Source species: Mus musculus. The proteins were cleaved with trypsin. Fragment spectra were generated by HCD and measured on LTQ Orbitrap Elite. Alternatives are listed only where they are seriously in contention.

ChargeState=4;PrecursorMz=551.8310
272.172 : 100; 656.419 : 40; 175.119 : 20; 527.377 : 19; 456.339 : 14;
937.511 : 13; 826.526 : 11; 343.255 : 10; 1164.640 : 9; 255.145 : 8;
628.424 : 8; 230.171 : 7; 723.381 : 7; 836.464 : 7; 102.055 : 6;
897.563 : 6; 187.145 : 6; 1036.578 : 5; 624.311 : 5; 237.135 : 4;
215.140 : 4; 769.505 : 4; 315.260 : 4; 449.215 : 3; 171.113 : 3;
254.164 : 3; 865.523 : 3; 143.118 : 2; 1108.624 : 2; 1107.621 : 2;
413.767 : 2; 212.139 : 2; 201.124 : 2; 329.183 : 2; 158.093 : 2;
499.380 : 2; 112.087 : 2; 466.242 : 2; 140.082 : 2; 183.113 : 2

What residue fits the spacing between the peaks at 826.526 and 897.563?
The residue mass of alanine (A) is 71.037, which matches the gap of 71.037.

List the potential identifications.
{"(tmt)-LLAEIGAVTLVSAPRPDPR": "99%"}

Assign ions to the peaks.
102.055 imm(E), 112.087 imm(R-NH3), 143.118 internal IG-CO, 158.093 y(1)-NH3, 171.113 internal IG, 175.119 y(1), 183.113 internal VT-H2O, 187.145 internal TL-CO, 201.124 internal VT, 215.140 internal TL, 230.171 whole tag, 254.164 y(2)-H2O, 255.145 y(2)-NH3, 272.172 y(2), 315.260 a(1), 329.183 internal GAVT, 343.255 b(1), 456.339 b(2), 466.242 y(4)-H2O, 499.380 a(3), 527.377 b(3), 628.424 a(4), 656.419 b(4), 769.505 b(5), 826.526 b(6), 897.563 b(7), 1107.621 y(10), 1108.624 y(10) isotope

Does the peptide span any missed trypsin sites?
No.